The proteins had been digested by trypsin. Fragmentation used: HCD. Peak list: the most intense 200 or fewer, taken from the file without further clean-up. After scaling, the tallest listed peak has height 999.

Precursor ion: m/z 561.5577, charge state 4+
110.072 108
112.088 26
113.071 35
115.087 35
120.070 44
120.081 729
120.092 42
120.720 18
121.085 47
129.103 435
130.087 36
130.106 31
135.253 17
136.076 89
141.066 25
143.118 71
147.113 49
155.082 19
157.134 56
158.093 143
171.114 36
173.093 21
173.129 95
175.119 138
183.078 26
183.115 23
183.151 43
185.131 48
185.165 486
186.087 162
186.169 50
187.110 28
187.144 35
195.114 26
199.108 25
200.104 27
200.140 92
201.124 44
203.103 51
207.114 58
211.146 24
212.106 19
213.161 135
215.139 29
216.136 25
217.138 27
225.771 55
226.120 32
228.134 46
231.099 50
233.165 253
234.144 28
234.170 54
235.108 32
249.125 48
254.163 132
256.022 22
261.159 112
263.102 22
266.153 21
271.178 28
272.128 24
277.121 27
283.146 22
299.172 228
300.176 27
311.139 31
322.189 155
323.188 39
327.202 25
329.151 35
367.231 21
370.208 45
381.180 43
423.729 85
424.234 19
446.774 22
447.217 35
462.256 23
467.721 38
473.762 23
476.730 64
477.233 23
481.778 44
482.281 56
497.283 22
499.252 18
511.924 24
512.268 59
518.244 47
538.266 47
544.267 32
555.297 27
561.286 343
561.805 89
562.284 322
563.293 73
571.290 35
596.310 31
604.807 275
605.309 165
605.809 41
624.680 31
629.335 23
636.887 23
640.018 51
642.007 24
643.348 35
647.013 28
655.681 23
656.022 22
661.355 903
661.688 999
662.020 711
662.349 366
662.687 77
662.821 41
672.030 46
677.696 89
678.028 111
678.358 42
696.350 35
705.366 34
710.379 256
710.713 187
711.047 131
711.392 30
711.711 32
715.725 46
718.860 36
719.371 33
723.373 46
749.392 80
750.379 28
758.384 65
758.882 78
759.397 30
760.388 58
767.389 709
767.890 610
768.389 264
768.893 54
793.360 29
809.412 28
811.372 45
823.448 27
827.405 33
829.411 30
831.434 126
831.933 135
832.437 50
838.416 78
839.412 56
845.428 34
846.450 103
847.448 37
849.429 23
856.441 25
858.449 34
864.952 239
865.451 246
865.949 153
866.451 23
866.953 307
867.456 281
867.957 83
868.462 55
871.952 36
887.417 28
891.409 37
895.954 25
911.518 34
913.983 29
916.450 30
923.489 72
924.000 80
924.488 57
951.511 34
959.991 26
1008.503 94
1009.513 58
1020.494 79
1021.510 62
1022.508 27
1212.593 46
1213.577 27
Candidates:
  VINALAKPIDGRGEISASEFR - 98%
Modifications: none; Calculated mass: 2242.2070 Da; Mass error: -2.4 ppm; Intensity explained: 35%; Cleavages seen: 13 of 20; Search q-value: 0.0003
Marked peaks: 112.088 -> immonium R-NH3; 120.081 -> immonium F; 121.085 -> immonium F M+1; 158.093 -> y1-NH3; 175.119 -> y1; 185.165 -> a2; 186.169 -> a2 M+1; 213.161 -> b2; 226.120 -> y3 2+; 299.172 -> INA internal; 300.176 -> INA internal M+1; 322.189 -> y2; 327.202 -> b3; 370.208 -> NALA internal; 511.924 -> y14 3+; 538.266 -> y4; 604.807 -> y11 2+; 605.309 -> y11 2+ M+1; 605.809 -> y11 2+ M+2; 677.696 -> y19 3+; 678.028 -> y19 3+ M+1; 678.358 -> y19 3+ M+2; 718.860 -> y13 2+; 758.384 -> y14-H2O 2+; 758.882 -> y14-NH3 2+; 767.389 -> y14 2+; 767.890 -> y14 2+ M+1; 768.389 -> y14 2+ M+2; 768.893 -> y14 2+ M+3; 809.412 -> y7; 831.434 -> y15 2+; 831.933 -> y15 2+ M+1; 832.437 -> y15 2+ M+2; 858.449 -> y16-NH3 2+; 866.953 -> y16 2+; 867.456 -> y16 2+ M+1; 867.957 -> y16 2+ M+2; 868.462 -> y16 2+ M+3; 923.489 -> y17 2+